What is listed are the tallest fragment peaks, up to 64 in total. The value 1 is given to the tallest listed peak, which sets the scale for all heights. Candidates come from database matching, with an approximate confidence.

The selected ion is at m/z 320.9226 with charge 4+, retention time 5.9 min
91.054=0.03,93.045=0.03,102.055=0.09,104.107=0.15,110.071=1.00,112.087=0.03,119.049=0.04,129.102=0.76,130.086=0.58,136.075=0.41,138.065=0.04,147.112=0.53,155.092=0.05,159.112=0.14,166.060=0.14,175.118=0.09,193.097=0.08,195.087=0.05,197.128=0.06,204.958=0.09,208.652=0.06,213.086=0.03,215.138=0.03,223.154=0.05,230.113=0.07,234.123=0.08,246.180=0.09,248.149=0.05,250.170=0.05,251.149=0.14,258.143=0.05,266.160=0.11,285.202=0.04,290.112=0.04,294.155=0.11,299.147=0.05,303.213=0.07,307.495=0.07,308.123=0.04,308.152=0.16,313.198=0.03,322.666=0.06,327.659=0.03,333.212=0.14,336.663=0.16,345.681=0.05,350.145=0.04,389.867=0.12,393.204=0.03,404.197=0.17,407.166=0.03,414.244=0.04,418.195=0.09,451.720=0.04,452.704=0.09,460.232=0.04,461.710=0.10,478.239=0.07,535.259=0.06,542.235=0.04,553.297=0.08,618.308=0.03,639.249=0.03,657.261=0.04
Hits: {"IHKPDHGYSVK": "99%"}
Modified residues: none
Backbone bonds with an ion: 9 of 10
Stretches of unproven order: P4-D5
What each peak is: y1 at 147.112; y2 at 246.180; y3 at 333.212; y5 at 553.297; y6^2 at 345.681; y8^2 at 451.720; y10^3 at 389.867; b2 at 251.149; b7^2 at 393.204; y1-H2O at 129.102; y1-NH3 at 130.086; a2 at 223.154; int(HG) at 195.087; int(PD) at 213.086; int(HK) at 266.160; int(GYS-H2O) at 290.112; int(GYS) at 308.123; int(PDH) at 350.145; int(PDHG) at 407.166; int(HKPD) at 478.239; int(PDHGYS) at 657.261; immonium H at 110.071; immonium Y at 136.075

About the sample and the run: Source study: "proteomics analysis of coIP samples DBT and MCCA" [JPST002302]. In terms of species, the sample is from Mus musculus. Enzyme: trypsin. Instrument = Q Exactive; fragmentation = HCD.